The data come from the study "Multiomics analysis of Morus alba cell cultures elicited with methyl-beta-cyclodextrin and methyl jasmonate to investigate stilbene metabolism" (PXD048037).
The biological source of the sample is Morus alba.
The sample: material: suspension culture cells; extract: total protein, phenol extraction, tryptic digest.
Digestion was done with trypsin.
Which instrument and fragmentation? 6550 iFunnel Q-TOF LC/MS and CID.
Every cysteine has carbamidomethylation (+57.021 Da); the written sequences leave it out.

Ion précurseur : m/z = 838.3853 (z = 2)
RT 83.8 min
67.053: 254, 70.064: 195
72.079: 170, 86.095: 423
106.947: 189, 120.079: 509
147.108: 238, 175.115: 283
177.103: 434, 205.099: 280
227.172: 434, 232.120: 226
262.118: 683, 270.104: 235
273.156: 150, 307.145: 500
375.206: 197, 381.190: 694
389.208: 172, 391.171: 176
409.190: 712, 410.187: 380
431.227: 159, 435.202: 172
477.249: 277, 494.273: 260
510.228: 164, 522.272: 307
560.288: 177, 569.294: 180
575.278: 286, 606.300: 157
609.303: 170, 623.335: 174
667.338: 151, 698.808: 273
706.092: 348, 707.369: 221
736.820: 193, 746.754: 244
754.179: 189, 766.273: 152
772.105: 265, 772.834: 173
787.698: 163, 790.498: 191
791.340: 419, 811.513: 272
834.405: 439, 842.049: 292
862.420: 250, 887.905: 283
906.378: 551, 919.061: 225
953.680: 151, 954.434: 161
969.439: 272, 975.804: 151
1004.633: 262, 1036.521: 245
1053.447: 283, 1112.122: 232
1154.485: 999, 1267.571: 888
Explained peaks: 389.208 is y3, 575.278 is y5, 791.340 is y7, 906.378 is y8, 1053.447 is y9, 1154.485 is y10, 1267.571 is y11, 205.099 is b2, 262.118 is b3, 409.190 is b4, 522.272 is b5, 391.171 is b4-H2O, 954.434 is b9-H2O, 177.103 is a2, 381.190 is a4, 494.273 is a5, 72.079 is immonium V, 86.095 is immonium L/I, 120.079 is immonium F
Candidates, best first:
* GFGFITFDSEDAVDR (prob. 99%)
Modified residues: none; Monoisotopic mass: 1674.7526 Da; Precursor mass error: +2.1 ppm; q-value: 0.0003; Protein match: DAZ-associated protein 1 (L484_005944, W9QSX8); Residues: 152-166